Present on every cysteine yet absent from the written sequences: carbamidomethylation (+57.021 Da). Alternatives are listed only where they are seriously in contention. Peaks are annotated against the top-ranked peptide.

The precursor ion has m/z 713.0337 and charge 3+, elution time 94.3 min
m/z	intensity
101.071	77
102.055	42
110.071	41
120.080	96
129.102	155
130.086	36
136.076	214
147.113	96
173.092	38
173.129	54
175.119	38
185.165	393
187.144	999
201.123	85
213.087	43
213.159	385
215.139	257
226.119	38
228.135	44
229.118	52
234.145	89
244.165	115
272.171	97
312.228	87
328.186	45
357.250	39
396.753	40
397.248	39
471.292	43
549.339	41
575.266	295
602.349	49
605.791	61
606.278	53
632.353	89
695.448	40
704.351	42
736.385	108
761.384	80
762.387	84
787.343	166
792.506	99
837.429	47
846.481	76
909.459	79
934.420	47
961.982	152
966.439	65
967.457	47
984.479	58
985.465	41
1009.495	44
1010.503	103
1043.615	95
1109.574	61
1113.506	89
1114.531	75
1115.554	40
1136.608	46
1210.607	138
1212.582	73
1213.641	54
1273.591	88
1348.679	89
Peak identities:
102.055 E immonium
110.071 H immonium
120.080 F immonium
129.102 y1-H2O
130.086 y1-NH3
147.113 y1
187.144 a2
215.139 b2
234.145 y2
244.165 a3
328.186 internal DVL
575.266 y5
602.349 b11²⁺
787.343 y7
846.481 b8-H2O
934.420 y8
961.982 y17²⁺
1273.591 y11
Interpretation: TIGDVLKHPELFPDPEDSK
Certainty: 0.90
Alternative assignments: none
PTMs: none; Calculated mass: 2136.0739 Da; Error: +2.5 ppm; Share of listed intensity explained: 43%; Bonds covered: 7 of 18; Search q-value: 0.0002; Residues the ladder does not order: T1-I2, G3-H8, P9-L11, P13-D14, P15-D17

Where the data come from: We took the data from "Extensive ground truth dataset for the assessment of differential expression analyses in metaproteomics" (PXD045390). Digested with trypsin. Note that the data were acquired on Orbitrap Exploris 480 with HCD fragmentation.